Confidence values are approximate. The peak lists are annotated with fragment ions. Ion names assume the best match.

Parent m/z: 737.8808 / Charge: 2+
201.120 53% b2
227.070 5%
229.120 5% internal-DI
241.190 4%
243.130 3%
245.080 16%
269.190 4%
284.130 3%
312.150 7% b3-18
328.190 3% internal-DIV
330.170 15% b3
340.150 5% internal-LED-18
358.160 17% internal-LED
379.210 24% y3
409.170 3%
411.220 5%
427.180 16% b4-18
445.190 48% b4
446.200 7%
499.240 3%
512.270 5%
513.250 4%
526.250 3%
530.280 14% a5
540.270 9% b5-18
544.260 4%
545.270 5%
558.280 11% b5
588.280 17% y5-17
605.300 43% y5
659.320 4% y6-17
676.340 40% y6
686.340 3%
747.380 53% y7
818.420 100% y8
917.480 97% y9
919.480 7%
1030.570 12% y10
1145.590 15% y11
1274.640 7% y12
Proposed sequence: SLEDIVAAAPEGFR (0.99)
Modified residues: none; Elemental formula: C65H103N17O22; Precursor error: +0.5 ppm; Share of listed intensity explained: 88%; Bond coverage: 9 of 13; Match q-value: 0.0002; Source protein: 2-Hydroxyacid oxidase 2 (Hao2, Q07523); Residues: 112-125; Protein's organism: Rattus norvegicus; Precursor neutral mass: 1473.747 Da; Peptide ends: one end was not made by the enzyme; Order taken from the database: S1-L2, P10-E11, G12-R14

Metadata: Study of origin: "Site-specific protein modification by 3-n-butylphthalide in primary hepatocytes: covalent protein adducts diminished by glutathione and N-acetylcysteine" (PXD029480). Biological source: Rattus norvegicus. Proteins were proteolysed with trypsin. For these measurements the instrument was Q Exactive HF-X.